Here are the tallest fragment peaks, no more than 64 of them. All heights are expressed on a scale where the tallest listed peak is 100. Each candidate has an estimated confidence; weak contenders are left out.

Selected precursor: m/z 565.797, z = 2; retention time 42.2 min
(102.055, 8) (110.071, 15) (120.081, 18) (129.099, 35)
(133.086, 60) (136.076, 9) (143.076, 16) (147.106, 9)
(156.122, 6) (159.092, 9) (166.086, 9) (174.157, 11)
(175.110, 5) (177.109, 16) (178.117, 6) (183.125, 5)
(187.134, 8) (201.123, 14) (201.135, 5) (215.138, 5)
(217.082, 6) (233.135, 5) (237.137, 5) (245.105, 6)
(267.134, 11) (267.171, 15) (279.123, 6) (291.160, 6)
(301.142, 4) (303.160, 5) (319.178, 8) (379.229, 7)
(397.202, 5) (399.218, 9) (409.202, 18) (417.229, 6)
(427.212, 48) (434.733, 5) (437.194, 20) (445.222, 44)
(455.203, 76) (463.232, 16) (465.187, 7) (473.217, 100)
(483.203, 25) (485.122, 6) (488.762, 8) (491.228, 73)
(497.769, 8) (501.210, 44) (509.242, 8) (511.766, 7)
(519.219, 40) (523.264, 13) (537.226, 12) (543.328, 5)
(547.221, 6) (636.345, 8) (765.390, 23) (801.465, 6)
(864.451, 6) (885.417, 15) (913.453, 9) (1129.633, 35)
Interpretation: HVTNALEVTF
ID confidence: moderate, 80%
Competing matches: none in contention
Assignments: 102.055 -> Imm-E, 110.071 -> Imm-H, 120.081 -> Imm-F, 166.086 -> y1, 237.137 -> b2, 267.134 -> y2, 523.264 -> b5, 636.345 -> b6, 765.390 -> b7, 864.451 -> b8

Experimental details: Peptides were generated by digestion with trypsin.